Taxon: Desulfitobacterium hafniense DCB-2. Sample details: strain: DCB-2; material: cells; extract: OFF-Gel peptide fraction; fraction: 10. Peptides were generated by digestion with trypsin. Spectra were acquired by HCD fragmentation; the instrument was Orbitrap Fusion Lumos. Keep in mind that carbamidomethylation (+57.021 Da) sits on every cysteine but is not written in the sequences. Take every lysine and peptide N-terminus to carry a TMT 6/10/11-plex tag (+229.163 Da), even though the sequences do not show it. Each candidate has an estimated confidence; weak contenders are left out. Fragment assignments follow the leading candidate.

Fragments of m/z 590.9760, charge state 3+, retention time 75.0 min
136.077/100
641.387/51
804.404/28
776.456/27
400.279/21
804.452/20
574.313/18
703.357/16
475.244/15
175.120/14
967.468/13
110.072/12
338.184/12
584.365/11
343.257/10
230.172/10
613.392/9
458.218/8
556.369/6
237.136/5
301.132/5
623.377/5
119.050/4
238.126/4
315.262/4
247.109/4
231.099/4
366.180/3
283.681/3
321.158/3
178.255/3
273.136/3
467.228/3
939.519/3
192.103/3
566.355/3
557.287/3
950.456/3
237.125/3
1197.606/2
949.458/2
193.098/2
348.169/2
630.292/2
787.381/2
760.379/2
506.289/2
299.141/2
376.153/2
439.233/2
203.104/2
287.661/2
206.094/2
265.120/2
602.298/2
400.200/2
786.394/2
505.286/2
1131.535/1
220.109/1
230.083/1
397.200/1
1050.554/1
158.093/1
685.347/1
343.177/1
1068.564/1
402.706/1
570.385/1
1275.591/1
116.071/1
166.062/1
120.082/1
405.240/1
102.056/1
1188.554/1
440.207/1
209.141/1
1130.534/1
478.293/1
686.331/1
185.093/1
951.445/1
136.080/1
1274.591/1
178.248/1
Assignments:
y1 175.120
y2 338.184
y3 475.244
y3^2+ 238.126
y4 574.313
y4^2+ 287.661
y5 703.357
y6 804.404
y6^2+ 402.706
y7 967.468
y8 1130.534
y10 1274.591
y11^2+ 686.331
b1 343.257
b2 400.279
b4 584.365
b5 641.387
b6 804.452
b8 1068.564
b9 1197.606
y1-17 158.093
y2-17 321.158
y3-17 458.218
y4-17 557.287
y5-18 685.347
y5-18^2+ 343.177
y6-18 786.394
y6-17 787.381
y7-18 949.458
b4-18 566.355
b5-18 623.377
b8-18 1050.554
a1 315.262
a4 556.369
a5 613.392
a6 776.456
PS internal 185.093
TE-28 internal 203.104
VH-28 internal 209.141
TE internal 231.099
YT-28 internal 237.125
VH internal 237.136
YT-18 internal 247.109
YT internal 265.120
HY-28 internal 273.136
HY internal 301.132
EVH-18 internal 348.169
EVH internal 366.180
VHY internal 400.200
TEVH internal 467.228
immonium E 102.056
immonium H 110.072
immonium Y 136.077
cleaved tag 230.172
y7-18 M+1 950.456
y8 M+1 1131.535
y10 M+1 1275.591
Proposed sequence: LGPSGYYTEVHYR
Assignment confidence: 0.99
Not ruled out: -
PTMs: only the fixed ones | Elemental formula: C79[13C]4H120N19[15N]O23 | Cleavages seen: 12 of 12 | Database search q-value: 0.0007 | Organism: Desulfitobacterium hafniense | Measured neutral mass: 1769.906 Da | Stretches of unproven order: none